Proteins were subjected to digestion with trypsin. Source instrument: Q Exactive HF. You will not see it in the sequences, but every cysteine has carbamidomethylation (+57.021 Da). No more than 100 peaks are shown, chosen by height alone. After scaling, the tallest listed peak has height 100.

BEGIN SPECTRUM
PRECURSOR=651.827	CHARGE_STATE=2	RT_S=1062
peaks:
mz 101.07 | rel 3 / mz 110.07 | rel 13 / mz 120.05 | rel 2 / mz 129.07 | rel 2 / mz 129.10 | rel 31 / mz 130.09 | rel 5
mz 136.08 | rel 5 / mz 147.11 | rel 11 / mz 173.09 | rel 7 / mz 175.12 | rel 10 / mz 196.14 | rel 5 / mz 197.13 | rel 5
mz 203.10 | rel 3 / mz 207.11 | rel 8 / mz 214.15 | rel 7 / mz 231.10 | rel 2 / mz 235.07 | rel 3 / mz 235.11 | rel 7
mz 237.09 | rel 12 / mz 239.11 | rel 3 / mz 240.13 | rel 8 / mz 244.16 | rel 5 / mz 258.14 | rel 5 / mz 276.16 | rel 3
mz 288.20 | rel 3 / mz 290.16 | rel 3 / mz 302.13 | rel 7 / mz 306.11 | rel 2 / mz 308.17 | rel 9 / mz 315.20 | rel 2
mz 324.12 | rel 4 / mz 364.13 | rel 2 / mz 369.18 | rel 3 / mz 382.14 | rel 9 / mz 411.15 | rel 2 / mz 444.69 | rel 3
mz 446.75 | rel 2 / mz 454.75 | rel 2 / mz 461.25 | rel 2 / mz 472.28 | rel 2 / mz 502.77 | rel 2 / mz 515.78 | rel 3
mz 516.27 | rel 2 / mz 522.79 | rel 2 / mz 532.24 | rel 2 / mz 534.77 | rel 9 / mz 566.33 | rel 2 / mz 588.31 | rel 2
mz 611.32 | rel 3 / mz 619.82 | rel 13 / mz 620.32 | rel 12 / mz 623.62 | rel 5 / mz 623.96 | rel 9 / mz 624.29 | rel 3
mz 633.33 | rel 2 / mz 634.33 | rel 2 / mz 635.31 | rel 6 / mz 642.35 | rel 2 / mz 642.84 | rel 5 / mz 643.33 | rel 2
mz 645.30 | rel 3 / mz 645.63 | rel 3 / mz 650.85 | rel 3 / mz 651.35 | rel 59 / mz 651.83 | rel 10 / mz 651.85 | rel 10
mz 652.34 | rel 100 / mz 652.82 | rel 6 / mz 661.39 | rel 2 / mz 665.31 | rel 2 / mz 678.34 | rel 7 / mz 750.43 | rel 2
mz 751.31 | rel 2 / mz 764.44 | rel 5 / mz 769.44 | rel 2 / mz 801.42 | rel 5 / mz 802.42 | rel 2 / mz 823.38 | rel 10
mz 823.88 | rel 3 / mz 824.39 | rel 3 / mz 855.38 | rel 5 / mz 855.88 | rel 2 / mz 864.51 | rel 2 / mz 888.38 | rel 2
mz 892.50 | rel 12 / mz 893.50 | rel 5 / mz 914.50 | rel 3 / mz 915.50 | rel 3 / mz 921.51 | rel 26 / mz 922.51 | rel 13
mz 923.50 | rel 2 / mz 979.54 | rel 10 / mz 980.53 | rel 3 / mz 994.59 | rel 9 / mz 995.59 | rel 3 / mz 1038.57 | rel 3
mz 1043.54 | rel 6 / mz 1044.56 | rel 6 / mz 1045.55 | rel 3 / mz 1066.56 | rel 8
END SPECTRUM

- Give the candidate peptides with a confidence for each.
  AYM[Oxidation]PYSTTKPK
Estimated probability: 95%

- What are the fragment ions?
  129.10 y1-H2O; 921.51 y8; 619.82 precursor-CH4SO++; 922.51 y8 iso1; 620.32 precursor-CH4SO++ iso1; 147.11 y1; 534.77 y9++; 382.14 b3; 207.11 a2; 235.11 b2; 244.16 y2; 136.08 Imm-Y; 130.09 y1-NH3; 661.39 y6; 461.25 y8++; 502.77 y9-CH4SO++; 364.13 b3-H2O

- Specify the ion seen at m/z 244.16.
  The ion observed at m/z 244.16 is y2. It represents the last 2 residues (PK), charge 1+.

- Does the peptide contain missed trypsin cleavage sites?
  No site was missed.

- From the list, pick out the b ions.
  b2 and b3.

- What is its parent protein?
  NADH dehydrogenase [ubiquinone] 1 alpha subcomplex subunit 12 (100116389, A0A7M6UM67), residues 121 to 131.